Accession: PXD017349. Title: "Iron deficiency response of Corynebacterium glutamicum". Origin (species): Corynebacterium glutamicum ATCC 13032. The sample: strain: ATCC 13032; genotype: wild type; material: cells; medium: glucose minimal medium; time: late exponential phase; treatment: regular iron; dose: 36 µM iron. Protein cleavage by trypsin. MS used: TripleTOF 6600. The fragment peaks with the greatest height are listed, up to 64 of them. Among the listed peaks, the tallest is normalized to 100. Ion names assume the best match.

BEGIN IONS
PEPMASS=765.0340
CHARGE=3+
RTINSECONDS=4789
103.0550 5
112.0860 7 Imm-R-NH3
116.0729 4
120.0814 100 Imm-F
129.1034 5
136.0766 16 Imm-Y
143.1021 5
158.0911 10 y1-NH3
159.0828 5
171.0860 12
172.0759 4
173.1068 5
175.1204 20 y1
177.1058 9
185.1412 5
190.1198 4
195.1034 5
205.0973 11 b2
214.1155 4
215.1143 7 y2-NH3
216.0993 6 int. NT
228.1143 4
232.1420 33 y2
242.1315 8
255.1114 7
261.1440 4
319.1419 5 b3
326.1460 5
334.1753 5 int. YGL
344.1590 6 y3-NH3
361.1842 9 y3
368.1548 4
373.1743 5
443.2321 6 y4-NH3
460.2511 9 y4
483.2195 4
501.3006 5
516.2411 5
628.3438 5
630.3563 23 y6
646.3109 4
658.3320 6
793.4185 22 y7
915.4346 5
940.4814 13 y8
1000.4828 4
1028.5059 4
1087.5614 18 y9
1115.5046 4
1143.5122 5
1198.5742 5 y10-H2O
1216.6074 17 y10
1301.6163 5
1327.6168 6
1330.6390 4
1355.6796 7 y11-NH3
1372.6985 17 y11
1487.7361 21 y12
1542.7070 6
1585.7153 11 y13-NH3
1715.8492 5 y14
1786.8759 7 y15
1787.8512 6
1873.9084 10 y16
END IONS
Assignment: FGNTSALDDREFFYGLVEGR [very high]
Elemental formula: C103H149N27O33; Calculated mass: 2292.0811 Da; Bond coverage: 16 of 19; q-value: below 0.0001